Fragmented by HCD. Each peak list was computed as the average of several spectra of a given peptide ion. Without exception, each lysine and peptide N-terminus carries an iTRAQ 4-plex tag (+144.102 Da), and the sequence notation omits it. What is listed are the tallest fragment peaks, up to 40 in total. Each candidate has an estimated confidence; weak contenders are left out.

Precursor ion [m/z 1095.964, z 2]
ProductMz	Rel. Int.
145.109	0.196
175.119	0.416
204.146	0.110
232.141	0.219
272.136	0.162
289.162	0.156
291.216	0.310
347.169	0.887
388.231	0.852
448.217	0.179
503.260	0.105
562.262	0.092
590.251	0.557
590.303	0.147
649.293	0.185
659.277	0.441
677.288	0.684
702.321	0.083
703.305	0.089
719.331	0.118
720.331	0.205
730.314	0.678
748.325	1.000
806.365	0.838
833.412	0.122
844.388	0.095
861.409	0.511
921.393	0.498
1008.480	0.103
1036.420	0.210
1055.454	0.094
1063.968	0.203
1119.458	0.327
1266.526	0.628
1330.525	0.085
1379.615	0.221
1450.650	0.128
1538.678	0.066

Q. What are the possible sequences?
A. {"SDENSAIFM(+15.99)DDSESDVNR": 0.99}

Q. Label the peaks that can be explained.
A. 145.109 is cleaved tag, 175.119 is y1, 204.146 is a1, 232.141 is b1, 272.136 is y2-NH3, 289.162 is y2, 347.169 is b2, 388.231 is y3, 448.217 is a3, 503.260 is y4, 562.262 is a4, 590.251 is b4, 649.293 is a5, 659.277 is b5-H2O, 677.288 is b5, 719.331 is y6, 720.331 is a6, 730.314 is b6-H2O, 748.325 is b6, 806.365 is y7, 833.412 is a7, 844.388 is b7-NH3, 861.409 is b7, 921.393 is y8, 1008.480 is b8, 1036.420 is y9, 1063.968 is p-CH4SO²⁺, 1119.458 is y10-CH4SO, 1266.526 is y11-CH4SO, 1330.525 is y11, 1379.615 is y12-CH4SO, 1450.650 is y13-CH4SO

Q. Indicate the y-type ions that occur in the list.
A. y1, y2, y3, y4, y6, y7, y8, y9 and y11.

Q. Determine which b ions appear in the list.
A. b1, b2, b4, b5, b6, b7 and b8.

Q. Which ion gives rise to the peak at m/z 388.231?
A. The peak at m/z 388.231 belongs to y3, i.e. the last 3 residues (VNR), charge 1+.